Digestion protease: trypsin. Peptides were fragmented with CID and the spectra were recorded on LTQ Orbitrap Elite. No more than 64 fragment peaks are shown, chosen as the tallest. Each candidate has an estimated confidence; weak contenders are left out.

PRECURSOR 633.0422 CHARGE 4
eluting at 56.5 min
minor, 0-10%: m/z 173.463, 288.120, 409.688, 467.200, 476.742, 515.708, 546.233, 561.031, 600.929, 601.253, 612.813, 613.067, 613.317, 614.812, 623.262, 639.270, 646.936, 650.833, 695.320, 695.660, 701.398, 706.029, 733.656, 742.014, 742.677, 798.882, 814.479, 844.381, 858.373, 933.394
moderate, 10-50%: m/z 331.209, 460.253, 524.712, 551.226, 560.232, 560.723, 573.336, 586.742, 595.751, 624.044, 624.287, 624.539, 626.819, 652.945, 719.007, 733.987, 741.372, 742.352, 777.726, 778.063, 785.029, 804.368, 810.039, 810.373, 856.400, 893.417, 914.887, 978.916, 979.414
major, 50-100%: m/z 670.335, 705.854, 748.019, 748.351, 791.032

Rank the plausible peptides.
TGESARSEDDAASGEHDIQIEGVR (prob. 0.99)

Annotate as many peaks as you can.
748.351,y21+++ iso1
670.335,y12++
748.019,y21+++
705.854,y13++
791.032,y22+++
810.373,y23+++ iso1
979.414,b19++ iso1
560.232,b11++
573.336,y5
460.253,y4
978.916,b19++
810.039,y23+++
551.226,b11-H2O++
652.945,b19+++
626.819,y11++
741.372,y14++
595.751,b12++
331.209,y3
524.712,b10++
586.742,b12-H2O++
719.007,y20+++
914.887,b18++
856.400,y16++
733.987,b21+++ iso1
798.882,y15++
288.120,b3
701.398,y6
467.200,b9++
733.656,b21+++
409.688,b8++
639.270,b13++
515.708,b10-H2O++
814.479,y7
933.394,b9

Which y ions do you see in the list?
y3, y4, y5, y6, y7, y11, y12, y13, y14, y15, y16, y20, y21, y22 and y23.